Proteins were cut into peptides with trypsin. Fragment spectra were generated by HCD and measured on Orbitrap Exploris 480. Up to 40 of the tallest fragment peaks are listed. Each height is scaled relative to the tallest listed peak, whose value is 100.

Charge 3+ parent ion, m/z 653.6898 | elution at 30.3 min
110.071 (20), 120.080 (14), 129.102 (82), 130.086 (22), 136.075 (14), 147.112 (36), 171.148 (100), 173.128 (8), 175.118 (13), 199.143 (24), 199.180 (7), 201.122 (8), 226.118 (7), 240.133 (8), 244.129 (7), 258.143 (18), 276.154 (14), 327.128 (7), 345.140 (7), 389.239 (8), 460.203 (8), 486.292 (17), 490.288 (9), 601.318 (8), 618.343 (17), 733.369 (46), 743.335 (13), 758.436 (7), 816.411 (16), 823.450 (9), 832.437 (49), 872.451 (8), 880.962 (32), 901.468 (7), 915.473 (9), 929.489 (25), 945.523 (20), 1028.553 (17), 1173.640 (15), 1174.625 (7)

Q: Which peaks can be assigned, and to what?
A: 147.112 = y1 +K; 276.154 = y2 +E; 389.239 = y3 +I; 490.288 = y4 +T; 618.343 = y5 +Q; 733.369 = y6 +D; 832.437 = y7 +V; 945.523 = y8 +L; 1173.640 = y10 +DL; 823.450 = y14^2; 880.962 = y15^2 +D; 199.143 = b2 +VV; 129.102 = y1-H2O; 130.086 = y1-NH3; 258.143 = y2-H2O; 601.318 = y5-NH3; 872.451 = y15-NH3^2; 171.148 = a2; 244.129 = internal DK; 327.128 = internal DQT-H2O; 345.140 = internal DQT; 460.203 = internal DDKT

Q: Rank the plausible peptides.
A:
* VVDDKTKDLLVDQTIEK [0.99]

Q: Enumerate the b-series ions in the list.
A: b2.